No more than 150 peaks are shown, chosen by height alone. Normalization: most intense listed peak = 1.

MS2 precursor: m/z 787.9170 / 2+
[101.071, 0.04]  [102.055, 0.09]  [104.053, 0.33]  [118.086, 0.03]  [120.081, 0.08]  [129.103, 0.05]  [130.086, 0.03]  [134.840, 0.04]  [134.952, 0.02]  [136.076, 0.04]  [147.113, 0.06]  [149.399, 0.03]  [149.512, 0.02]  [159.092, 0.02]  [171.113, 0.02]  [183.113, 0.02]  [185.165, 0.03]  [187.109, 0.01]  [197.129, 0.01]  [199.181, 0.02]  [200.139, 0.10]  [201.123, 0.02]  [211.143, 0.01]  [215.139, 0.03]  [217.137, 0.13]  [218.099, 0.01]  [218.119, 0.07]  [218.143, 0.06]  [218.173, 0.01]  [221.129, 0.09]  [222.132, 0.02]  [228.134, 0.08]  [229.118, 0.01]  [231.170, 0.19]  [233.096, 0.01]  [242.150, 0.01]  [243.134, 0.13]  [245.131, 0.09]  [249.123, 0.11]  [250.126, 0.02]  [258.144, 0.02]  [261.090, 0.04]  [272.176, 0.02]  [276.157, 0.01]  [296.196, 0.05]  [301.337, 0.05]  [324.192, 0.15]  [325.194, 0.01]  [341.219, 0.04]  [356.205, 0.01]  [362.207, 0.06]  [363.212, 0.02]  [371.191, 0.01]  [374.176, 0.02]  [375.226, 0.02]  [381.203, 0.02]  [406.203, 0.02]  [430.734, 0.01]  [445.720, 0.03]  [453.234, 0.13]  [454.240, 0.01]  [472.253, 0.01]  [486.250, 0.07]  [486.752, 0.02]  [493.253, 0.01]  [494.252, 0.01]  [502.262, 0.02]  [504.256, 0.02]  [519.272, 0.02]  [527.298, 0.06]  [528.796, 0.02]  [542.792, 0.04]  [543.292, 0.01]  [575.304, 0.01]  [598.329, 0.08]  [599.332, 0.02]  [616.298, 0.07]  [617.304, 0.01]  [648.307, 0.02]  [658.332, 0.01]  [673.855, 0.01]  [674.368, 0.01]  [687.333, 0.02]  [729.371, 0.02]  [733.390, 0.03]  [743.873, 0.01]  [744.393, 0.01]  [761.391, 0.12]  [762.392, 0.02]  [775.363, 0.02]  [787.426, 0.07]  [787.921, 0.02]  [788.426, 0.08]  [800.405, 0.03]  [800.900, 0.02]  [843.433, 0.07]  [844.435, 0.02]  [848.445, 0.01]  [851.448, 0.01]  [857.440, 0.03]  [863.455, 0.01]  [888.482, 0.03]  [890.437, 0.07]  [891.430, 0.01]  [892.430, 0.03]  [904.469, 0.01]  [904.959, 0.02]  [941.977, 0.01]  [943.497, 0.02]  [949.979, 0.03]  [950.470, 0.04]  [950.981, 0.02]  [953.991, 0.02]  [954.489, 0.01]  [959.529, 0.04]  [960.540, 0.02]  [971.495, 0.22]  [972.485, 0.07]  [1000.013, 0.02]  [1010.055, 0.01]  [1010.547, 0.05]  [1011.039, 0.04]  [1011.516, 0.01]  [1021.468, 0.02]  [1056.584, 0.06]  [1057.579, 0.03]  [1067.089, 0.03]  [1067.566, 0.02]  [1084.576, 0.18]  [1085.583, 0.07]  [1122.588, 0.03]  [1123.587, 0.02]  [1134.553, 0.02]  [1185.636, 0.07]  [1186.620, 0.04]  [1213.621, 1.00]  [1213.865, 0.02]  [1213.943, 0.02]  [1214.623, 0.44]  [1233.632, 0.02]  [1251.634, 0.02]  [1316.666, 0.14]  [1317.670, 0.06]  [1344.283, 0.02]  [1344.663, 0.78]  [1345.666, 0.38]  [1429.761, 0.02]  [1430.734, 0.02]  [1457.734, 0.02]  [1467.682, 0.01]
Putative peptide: [Gln->pyro-Glu]-QVIEYARQLEMIV
How sure: near certain
Other contenders: none in contention
Formula: C71H115N17O21S
Calculated mass: 1573.8174 Da
Precursor error: +1.3 ppm
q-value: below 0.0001
Source protein: 26S proteasome non-ATPase regulatory subunit 8 (Psmd8, Q9CX56)
Protein's organism: Mus musculus
Measured neutral mass: 1573.819 Da
Stretches of unproven order: Q1-I3
Peak annotations:
imm. Q 101.071
imm. E 102.055
imm. M 104.053
y1 118.086
imm. Y 136.076
a2 183.113
int IE-CO 215.139
int MI-CO 217.137
y2 231.170
int EM-CO 233.096
int QL 242.150
int IE 243.134
int MI 245.131
int EM 261.090
a3 296.196
b3 324.192
b3 isotope 325.194
int ARQ 356.205
y3 362.207
y3 isotope 363.212
int QLE 371.191
int LEM 374.176
b4 453.234
b4 isotope 454.240
b8++ 486.250
b8++ isotope 486.752
b9++ 542.792
b9++ isotope 543.292
b5 616.298
b5 isotope 617.304
y11-H2O++ 673.855
b6 687.333
b12++ 729.371
b7 843.433
b7 isotope 844.435
a8 943.497
y8 959.529
y8 isotope 960.540
b8 971.495
a9 1056.584
a9 isotope 1057.579
b9 1084.576
b9 isotope 1085.583
y9 1122.588
y9 isotope 1123.587
b10 1213.621
b10 isotope 1214.623
y10-H2O 1233.632
y10 1251.634
a11 1316.666
a11 isotope 1317.670
b11 1344.663
b11 isotope 1345.666
b12 1457.734

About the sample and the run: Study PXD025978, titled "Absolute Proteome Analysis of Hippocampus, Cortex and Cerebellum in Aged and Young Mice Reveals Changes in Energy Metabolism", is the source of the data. Biological source: Mus musculus. Recorded for this sample: strain: C57BL/10J; extract: SDS lysate, MED FASP LysC and trypsin digest. The protease used was trypsin. Instrument: Q Exactive HF (fragmentation by HCD).